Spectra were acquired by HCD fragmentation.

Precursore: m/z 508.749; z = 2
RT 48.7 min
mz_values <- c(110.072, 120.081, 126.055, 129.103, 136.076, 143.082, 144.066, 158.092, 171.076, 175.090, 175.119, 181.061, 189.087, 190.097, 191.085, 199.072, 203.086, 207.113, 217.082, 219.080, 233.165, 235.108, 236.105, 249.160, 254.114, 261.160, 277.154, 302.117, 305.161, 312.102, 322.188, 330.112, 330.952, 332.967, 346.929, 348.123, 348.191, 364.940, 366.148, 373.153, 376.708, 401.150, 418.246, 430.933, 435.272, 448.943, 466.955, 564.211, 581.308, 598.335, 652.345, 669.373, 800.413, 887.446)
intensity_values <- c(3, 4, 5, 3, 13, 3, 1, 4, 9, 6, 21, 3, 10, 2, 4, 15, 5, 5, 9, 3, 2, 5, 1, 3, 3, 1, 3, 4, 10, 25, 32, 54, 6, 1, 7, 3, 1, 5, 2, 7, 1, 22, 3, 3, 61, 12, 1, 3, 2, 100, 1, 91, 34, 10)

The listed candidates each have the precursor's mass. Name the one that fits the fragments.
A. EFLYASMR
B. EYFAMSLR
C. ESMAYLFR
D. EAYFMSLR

Best fit: C

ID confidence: firm, 99%
Matched peaks:
120.081 → immonium F
136.076 → immonium Y
158.092 → y1-NH3+
175.090 → int MA-CO
175.119 → y1+
189.087 → a2+
191.085 → int SM-CO
199.072 → b2-H2O+
203.086 → int MA
207.113 → int AY-CO
217.082 → b2+
219.080 → int SM
233.165 → int LF-CO
235.108 → int AY
249.160 → int YL-CO
261.160 → int LF
277.154 → int YL
305.161 → y2-NH3+
322.188 → y2+
330.112 → b3-H2O+
348.123 → b3+
348.191 → int AYL
366.148 → int MAY
401.150 → b4-H2O+
418.246 → y3-NH3+
435.272 → y3+
564.211 → b5-H2O+
581.308 → y4-NH3+
598.335 → y4+
652.345 → y5-NH3+
669.373 → y5+
800.413 → y6+
887.446 → y7+